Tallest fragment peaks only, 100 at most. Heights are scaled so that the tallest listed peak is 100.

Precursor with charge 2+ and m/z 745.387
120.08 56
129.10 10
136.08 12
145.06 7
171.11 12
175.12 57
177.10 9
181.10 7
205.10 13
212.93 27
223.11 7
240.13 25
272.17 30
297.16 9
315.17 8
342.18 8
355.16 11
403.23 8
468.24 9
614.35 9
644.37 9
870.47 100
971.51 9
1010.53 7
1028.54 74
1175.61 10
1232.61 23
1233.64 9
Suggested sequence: GSLGFGTPEQIVER [secure]
Mods: none | Formula: C65H104N18O22 | Matched intensity: 78% | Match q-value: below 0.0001 | Neutral mass: 1488.759 Da | Residues the ladder does not order: G1-S2, P8-E9, Q10-I11, V12-E13
Peaks accounted for: immonium F = 120.08; b2 = 145.06; internal-LG = 171.11; y1 = 175.12; internal-GF-CO = 177.10; internal-GF = 205.10; b3-H2O = 240.13; b4-H2O = 297.16; b4 = 315.17; internal-PEQ = 355.16; y3 = 403.23; y5 = 644.37; y7 = 870.47; y8 = 971.51; y9-H2O = 1010.53; y9 = 1028.54; y10 = 1175.61; y11 = 1232.61

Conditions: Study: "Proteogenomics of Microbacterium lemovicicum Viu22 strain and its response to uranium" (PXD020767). Biological source: Microbacterium sp. LEw-1055. The sample: strain: Viu22. The proteins had been digested by trypsin. Instrument | Q Exactive HF.